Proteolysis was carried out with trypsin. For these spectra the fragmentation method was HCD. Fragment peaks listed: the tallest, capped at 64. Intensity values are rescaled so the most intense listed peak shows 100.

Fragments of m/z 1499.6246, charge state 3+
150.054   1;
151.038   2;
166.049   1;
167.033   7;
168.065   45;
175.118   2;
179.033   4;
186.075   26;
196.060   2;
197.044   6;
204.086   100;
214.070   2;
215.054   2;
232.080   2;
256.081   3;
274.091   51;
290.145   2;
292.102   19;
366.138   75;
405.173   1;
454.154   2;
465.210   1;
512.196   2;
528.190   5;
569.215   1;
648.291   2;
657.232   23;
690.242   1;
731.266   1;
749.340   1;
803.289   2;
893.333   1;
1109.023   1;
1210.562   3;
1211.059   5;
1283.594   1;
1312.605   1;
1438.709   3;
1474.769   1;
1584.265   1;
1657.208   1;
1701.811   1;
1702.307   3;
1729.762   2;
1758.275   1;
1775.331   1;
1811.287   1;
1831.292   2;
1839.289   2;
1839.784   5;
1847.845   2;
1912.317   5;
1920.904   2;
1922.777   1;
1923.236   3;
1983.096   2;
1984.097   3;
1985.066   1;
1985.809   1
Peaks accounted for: 168.065 HexNAc-2H2O oxonium, 175.118 y1, 186.075 HexNAc-H2O oxonium, 204.086 HexNAc oxonium, 290.145 y2, 366.138 HexHexNAc oxonium, 405.173 y3, 512.196 HexHexNAcFuc oxonium, 528.190 Hex2HexNAc oxonium, 648.291 y6, 749.340 y7, 1109.023 Y0²⁺, 1210.562 Y1²⁺, 1211.059 Y1²⁺ isotope, 1283.594 Y1+Fuc²⁺
Matches:
#1 SLGSGGSVSQLFSNFTGSVDDR carrying about 2280 Da of N-glycan of unsettled composition	high, 90%
Neutral mass: 4495.852 Da